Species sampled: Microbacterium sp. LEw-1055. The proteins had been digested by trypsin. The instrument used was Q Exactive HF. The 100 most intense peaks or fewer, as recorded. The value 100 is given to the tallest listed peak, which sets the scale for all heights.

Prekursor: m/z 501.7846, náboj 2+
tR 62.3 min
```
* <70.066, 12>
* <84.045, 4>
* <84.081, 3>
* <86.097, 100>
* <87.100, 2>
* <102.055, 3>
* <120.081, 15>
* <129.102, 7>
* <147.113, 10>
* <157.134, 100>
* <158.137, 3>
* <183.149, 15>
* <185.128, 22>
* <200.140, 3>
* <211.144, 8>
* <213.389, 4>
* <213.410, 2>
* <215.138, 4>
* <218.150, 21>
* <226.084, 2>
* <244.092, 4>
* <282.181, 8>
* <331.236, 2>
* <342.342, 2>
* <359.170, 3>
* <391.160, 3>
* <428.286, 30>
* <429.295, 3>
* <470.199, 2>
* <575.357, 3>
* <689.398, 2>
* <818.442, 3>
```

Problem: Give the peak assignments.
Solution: 147.11 [y(1) +K]; 218.15 [y(2) +A]; 331.24 [y(3) +I]; 428.29 [y(4) +P]; 575.36 [y(5) +F]; 689.40 [y(6) +N]; 818.44 [y(7) +E]; 185.13 [b(2) +AL]; 129.10 [y(1)-H2O]; 200.14 [y(2)-H2O]; 157.13 [a(2)]; 183.15 [int(PI-CO)]; 211.14 [int(PI)]; 226.08 [int(EN-H2O)]; 244.09 [int(EN)]; 282.18 [int(PIA)]; 359.17 [int(NFP)]; 391.16 [int(ENF)]; 70.07 [imm P]; 84.05 [imm E-H2O]; 84.08 [imm K-NH3]; 86.10 [imm L/I]; 102.06 [imm E]; 120.08 [imm F]; 87.10 [imm L/I M+1]; 158.14 [a(2) M+1]

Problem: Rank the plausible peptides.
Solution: ALENFPIAK, 99%

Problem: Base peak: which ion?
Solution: Ion a(2) is the peak at m/z 157.134: the first 2 residues (AL), charge 1+, minus CO.

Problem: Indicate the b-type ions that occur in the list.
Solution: b2.